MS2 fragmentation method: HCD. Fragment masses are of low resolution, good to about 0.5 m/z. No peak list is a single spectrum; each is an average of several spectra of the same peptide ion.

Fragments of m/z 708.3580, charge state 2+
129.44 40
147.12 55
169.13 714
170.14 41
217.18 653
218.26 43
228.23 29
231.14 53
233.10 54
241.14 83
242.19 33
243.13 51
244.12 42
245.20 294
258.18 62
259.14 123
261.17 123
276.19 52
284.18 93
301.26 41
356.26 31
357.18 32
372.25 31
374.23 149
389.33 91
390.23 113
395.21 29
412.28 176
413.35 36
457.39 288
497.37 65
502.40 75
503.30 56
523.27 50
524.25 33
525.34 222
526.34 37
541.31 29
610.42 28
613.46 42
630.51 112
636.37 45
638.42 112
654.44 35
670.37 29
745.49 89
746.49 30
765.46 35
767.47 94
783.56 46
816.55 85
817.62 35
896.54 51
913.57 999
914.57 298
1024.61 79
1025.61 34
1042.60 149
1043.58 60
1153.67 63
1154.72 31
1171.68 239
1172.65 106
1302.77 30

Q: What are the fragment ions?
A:
| m/z | ion |
|---|---|
| 147.12 | y1 |
| 276.19 | y2 |
| 389.33 | y3 |
| 502.40 | y4 |
| 630.51 | y5 |
| 745.49 | y6 |
| 816.55 | y7 |
| 913.57 | y8 |
| 457.39 | y8^2 |
| 1042.60 | y9 |
| 1171.68 | y10 |
| 1302.77 | y11 |
| 245.20 | b2 |
| 374.23 | b3 |
| 503.30 | b4 |
| 258.18 | y2-H2O |
| 259.14 | y2-NH3 |
| 372.25 | y3-NH3 |
| 613.46 | y5-NH3 |
| 1024.61 | y9-H2O |
| 1153.67 | y10-H2O |
| 228.23 | b2-NH3 |
| 356.26 | b3-H2O |
| 357.18 | b3-NH3 |
| 217.18 | a2 |
| 746.49 | y6 iso1 |
| 817.62 | y7 iso1 |
| 914.57 | y8 iso1 |
| 1043.58 | y9 iso1 |
| 1172.65 | y10 iso1 |

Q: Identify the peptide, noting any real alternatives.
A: LMEEPADQIIEK
Conf.: secure
Lower-ranked matches: n/a

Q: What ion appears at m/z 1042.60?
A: The identity of the m/z 1042.60 peak is y9: the last 9 residues (EPADQIIEK), charge 1+.

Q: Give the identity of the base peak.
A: Peak at m/z 913.57, assigned y8: the last 8 residues (PADQIIEK), charge 1+.

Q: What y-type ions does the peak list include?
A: y1, y2, y3, y4, y5, y6, y7, y8, y9, y10 and y11.

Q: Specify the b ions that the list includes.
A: b2, b3 and b4.